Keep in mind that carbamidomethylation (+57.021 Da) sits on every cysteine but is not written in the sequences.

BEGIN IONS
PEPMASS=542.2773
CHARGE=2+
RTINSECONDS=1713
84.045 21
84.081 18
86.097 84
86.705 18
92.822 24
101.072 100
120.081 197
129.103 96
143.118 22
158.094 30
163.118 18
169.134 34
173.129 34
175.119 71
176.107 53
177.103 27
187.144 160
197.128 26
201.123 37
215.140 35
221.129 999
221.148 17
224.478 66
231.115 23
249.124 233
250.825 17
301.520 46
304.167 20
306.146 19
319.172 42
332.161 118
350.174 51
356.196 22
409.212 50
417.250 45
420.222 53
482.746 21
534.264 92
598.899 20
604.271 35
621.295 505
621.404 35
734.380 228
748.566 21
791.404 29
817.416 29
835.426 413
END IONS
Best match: TFTISNTGSR (confidence 0.99)
Elemental formula: C45H74N14O17
Mass error: +4.1 ppm
Bond coverage: 7 of 9
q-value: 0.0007
Source protein: Dihydrolipoamide acetyltransferase component of pyruvate dehydrogenase complex (sucB, A0ABY6I6W8)
Location: 516-525
Taxon: Streptomyces peucetius
Measured neutral mass: 1082.540 Da
Termini: one end was not made by the enzyme
Residues whose order the peaks leave open: T1-F2, G8-S9
Labelled peaks:
mz,ion
86.10,imm. L/I
120.08,imm. F
158.09,y1-NH3+
173.13,IS-CO internal
175.12,y1+
187.14,TI-CO internal
197.13,TI-H2O internal
201.12,IS internal
215.14,TI internal
221.13,a2+
231.12,b2-H2O+
249.12,b2+
319.17,y3+
332.16,b3-H2O+
350.17,b3+
409.21,y8-H2O++
420.22,y4+
482.75,y9-H2O++
534.26,y5+
604.27,y6-NH3+
621.30,y6+
734.38,y7+
817.42,y8-H2O+
835.43,y8+

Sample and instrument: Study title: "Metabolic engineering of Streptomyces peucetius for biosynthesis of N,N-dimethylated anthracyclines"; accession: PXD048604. The sample under study is from Streptomyces peucetius subsp. caesius. Protease: trypsin. Spectra were acquired by HCD fragmentation; the instrument was Q Exactive HF.